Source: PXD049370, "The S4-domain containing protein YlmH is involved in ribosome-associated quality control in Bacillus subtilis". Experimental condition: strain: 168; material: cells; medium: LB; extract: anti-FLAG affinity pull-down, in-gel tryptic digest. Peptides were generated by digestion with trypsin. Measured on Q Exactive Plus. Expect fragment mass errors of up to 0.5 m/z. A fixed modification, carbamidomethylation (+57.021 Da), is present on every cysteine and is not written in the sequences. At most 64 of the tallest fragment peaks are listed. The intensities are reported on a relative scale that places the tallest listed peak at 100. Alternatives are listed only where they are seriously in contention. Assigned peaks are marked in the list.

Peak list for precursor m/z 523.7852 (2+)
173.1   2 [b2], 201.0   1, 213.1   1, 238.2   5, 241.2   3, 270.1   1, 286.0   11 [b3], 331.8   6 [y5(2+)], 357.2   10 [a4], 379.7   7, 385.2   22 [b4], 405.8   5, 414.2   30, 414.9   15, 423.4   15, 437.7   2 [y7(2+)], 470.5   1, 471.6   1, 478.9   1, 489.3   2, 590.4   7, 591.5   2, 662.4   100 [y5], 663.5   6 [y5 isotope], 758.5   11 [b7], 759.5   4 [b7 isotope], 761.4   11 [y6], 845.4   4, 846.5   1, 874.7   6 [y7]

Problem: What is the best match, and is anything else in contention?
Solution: TALVPFENR
Match probability: 0.99